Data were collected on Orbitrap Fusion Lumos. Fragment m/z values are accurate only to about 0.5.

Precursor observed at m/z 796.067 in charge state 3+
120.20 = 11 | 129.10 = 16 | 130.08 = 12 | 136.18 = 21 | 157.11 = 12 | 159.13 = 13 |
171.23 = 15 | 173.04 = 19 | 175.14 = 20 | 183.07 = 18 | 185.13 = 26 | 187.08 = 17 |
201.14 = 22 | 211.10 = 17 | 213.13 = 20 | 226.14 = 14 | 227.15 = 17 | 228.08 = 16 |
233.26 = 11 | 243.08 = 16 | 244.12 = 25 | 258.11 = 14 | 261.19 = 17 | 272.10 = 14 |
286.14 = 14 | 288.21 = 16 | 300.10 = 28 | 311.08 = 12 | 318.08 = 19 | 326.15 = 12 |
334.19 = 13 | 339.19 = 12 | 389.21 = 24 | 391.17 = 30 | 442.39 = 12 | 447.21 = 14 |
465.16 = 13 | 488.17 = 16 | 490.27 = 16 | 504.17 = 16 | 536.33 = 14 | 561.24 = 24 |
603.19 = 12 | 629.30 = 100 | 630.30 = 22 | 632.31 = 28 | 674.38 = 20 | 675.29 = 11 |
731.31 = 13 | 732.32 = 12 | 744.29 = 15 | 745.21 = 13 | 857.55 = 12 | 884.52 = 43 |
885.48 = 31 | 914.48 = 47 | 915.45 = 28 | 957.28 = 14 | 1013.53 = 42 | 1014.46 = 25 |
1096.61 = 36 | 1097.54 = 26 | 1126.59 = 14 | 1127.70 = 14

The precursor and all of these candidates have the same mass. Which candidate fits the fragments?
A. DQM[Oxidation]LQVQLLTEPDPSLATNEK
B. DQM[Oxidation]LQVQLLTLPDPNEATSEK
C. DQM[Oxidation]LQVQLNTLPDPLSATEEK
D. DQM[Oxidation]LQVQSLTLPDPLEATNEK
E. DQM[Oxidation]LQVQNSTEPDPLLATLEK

E, peptide DQM[Oxidation]LQVQNSTEPDPLLATLEK. Matching b and y ions: 8 for A, 6 for B, 6 for C, 5 for D and 12 for E.

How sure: 0.99
Interpreted peaks:
- y3, 389.21
- y4, 490.27
- y5, 561.24
- y6, 674.38
- y8, 884.52
- y10, 1096.61
- b2, 244.12
- b3, 391.17
- b4, 504.17
- b5, 632.31
- b6, 731.31
- y1-H2O, 129.10
- y2-H2O, 258.11
- y6 13C, 675.29
- y8 13C, 885.48
- y10 13C, 1097.54